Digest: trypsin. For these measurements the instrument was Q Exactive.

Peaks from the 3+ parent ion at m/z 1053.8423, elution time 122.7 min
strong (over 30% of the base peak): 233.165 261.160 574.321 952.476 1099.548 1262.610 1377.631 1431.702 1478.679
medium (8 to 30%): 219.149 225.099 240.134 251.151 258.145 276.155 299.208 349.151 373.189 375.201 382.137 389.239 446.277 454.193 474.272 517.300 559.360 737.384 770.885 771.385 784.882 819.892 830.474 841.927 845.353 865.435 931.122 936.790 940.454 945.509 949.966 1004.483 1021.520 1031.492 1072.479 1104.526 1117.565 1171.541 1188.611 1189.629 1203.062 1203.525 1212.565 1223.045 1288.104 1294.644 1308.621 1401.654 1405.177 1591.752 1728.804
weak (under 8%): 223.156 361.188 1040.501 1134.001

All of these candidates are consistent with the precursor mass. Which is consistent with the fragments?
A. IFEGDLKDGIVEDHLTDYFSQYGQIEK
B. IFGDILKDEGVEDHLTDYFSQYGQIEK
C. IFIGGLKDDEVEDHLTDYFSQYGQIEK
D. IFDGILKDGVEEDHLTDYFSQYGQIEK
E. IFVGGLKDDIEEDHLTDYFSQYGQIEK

E, peptide IFVGGLKDDIEEDHLTDYFSQYGQIEK.

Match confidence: high, 99%
Peak identities: 223.156 = int. HL-CO | 233.165 = a2 | 251.151 = int. HL | 258.145 = y2-H2O | 261.160 = b2 | 276.155 = y2 | 299.208 = int. GLK | 349.151 = int. QYG | 361.188 = int. FVGG | 382.137 = int. EDH | 389.239 = y3 | 446.277 = a5 | 474.272 = b5 | 517.300 = y4 | 574.321 = y5 | 737.384 = y6 | 784.882 = b14 2+ | 830.474 = b8 | 865.435 = y7 | 940.454 = b17-H2O 2+ | 945.509 = b9 | 952.476 = y8 | 1099.548 = y9 | 1104.526 = b19 2+ | 1203.062 = b21-H2O 2+ | 1223.045 = y20 2+ | 1262.610 = y10 | 1377.631 = y11 | 1431.702 = b13 | 1478.679 = y12 | 1591.752 = y13 | 1728.804 = y14